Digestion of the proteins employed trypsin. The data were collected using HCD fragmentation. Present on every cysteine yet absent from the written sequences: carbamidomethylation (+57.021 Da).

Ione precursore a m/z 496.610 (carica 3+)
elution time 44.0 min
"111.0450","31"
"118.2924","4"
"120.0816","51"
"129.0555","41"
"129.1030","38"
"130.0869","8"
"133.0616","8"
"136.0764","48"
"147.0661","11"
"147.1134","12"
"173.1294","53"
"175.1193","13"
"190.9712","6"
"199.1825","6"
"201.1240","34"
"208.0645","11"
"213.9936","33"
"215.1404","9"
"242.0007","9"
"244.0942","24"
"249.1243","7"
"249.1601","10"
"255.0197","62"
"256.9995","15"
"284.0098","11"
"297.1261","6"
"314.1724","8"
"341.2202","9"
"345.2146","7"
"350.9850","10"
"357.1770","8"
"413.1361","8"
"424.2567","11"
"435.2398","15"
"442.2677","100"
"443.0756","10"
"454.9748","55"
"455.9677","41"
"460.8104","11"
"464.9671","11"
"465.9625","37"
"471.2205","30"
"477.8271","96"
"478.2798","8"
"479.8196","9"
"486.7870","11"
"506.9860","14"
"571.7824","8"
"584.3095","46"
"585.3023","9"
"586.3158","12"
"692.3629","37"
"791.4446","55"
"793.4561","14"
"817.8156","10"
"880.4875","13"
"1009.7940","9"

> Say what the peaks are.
{"147.11": "y1", "345.21": "y3", "442.27": "y4", "692.36": "y6", "244.09": "b2", "357.18": "b3", "471.22": "b4", "584.31": "b5", "129.10": "y1-H2O", "130.09": "y1-NH3", "424.26": "y4-H2O", "341.22": "int. LNI", "136.08": "Y immonium"}

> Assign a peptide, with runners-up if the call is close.
DQLNIIVSYPPTK
Conf.: 99%
Also possible: none

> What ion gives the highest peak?
For m/z 442.2677, the assignment is y4: the last 4 residues (PPTK), charge 1+.

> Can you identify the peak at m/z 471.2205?
m/z: 471.2205 | Ion: b4 | Description: the first 4 residues (DQLN), charge 1+